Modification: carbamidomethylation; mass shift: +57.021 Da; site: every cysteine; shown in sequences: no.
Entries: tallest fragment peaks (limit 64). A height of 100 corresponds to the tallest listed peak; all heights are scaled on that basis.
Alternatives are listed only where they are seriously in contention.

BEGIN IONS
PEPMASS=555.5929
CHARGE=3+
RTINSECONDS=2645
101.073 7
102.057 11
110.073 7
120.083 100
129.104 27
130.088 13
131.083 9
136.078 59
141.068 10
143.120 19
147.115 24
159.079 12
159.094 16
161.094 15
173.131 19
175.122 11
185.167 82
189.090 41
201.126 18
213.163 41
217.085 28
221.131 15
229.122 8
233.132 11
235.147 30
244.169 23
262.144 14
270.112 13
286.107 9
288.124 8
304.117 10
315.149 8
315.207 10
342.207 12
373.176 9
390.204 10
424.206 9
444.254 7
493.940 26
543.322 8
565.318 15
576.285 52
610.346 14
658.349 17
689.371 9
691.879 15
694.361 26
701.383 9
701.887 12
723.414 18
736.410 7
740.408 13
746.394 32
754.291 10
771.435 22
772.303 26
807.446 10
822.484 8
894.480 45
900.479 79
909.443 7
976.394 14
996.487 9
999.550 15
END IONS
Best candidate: M[Oxidation]AHEETGFGIWQDK (confidence 0.99)
Chemical formula: C73H105N19O24S
Theoretical neutral mass: 1663.7301 Da
Error: +16.1 ppm
Intensity explained: 31%
Bond coverage: 7 of 13
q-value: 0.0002
Neutral mass: 1663.757 Da
Stretches of unproven order: M1-G7
Ion assignments: 101.073 imm(Q), 102.057 imm(E), 110.073 imm(H), 120.083 imm(F), 129.104 y1-H2O, 130.088 y1-NH3, 147.115 y1, 159.094 imm(W), 262.144 y2, 270.112 internal ETG-H2O, 288.124 internal ETG, 373.176 y3-NH3, 390.204 y3, 576.285 y4, 689.371 y5, 746.394 y6, 754.291 b7-H2O, 772.303 b7, 976.394 b9
Looks chimeric with: SESLENYIR/2 at m/z 555.78, with 175.122 y1, 217.085 b2, 304.117 b3, 565.318 y4, 694.361 y5, 807.446 y6, 894.480 y7

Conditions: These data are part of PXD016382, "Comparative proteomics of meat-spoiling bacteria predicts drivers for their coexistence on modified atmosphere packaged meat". Sample conditions: material: bacterial cells; medium: meat simulation medium; time: exponential growth phase. The proteins underwent trypsin digestion. Data were collected with HCD fragmentation on Q Exactive HF-X.